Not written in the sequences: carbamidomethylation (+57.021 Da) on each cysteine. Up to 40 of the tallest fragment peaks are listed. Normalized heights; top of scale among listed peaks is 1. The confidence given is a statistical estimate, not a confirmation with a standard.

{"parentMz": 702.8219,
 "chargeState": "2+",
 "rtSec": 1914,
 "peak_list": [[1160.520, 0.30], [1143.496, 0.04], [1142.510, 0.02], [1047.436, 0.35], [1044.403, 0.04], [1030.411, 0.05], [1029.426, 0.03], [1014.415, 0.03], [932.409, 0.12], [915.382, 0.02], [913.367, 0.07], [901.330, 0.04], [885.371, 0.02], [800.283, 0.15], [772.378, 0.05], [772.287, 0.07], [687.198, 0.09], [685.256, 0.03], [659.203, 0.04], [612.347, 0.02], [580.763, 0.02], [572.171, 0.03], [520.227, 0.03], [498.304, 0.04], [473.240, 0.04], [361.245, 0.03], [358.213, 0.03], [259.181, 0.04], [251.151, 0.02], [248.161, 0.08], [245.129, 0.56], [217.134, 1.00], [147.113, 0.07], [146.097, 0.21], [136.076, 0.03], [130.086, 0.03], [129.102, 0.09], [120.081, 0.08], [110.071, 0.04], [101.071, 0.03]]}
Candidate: (+26)-AFIDCCNHITK (moderate, 70%)
Neutral mass: 1403.629 Da
Peak labels: 147.113 -> y1, 248.161 -> y2, 361.245 -> y3, 498.304 -> y4, 612.347 -> y5, 772.378 -> y6, 932.409 -> y7, 1047.436 -> y8, 1160.520 -> y9, 580.763 -> y9++, 245.129 -> b2, 358.213 -> b3, 473.240 -> b4, 1044.403 -> b8, 129.102 -> y1-H2O, 130.086 -> y1-NH3, 915.382 -> y7-NH3, 1029.426 -> y8-H2O, 1030.411 -> y8-NH3, 1142.510 -> y9-H2O, 1143.496 -> y9-NH3, 217.134 -> a2, 251.151 -> internal HI, 572.171 -> internal CCNH, 110.071 -> H immonium, 120.081 -> F immonium

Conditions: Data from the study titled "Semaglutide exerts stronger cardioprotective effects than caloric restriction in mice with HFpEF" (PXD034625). Biological source: Mus musculus. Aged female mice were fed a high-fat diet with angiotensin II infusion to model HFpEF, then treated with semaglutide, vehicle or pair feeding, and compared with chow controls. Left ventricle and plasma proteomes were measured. Recorded for this sample: material: blood plasma. enzyme=trypsin. Fragmented by HCD.